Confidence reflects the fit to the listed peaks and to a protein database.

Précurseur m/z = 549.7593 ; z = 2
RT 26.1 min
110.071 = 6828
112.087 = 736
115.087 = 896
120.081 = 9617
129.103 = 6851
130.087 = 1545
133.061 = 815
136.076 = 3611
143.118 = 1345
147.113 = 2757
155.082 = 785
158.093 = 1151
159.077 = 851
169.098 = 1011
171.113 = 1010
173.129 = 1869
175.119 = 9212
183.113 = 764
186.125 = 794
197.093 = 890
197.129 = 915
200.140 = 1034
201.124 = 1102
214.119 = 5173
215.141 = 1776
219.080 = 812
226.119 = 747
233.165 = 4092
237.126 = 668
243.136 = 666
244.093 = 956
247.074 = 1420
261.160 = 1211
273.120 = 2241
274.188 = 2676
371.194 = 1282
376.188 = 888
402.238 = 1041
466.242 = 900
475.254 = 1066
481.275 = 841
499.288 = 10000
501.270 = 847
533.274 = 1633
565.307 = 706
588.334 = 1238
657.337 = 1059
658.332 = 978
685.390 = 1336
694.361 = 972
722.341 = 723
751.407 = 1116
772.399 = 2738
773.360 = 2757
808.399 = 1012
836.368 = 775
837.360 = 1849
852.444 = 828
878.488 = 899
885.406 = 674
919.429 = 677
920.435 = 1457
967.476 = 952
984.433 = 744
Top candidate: MDTYLEQAK
Confidence: 90%
Modified residues: none
Calculated mass: 1097.5063 Da
Mass error: -2.1 ppm
Matched intensity: 20%
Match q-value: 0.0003
Order not shown by the fragments: E6-A8
Annotated peaks:
- y_1-H2O, 129.103
- y_1-NH3, 130.087
- immonium Y, 136.076
- y_1, 147.113
- y_2-H2O, 200.140
- y_2-NH3, 201.124
- a_2, 219.080
- b_2, 247.074
- y_4, 475.254
- y_5, 588.334
- y_6, 751.407
- y_7, 852.444
- y_8, 967.476

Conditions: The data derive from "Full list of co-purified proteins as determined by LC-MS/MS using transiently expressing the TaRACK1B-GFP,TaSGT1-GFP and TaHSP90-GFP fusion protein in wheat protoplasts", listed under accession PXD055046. Sample from Triticum aestivum. Sample details: material: protoplasts; genotype: transient expression of TaSGT1-GFP; treatment: bait TaSGT1-GFP; time: 16 h after transfection; extract: immunoprecipitation eluate. Digestion protease: trypsin. Frag. method: HCD.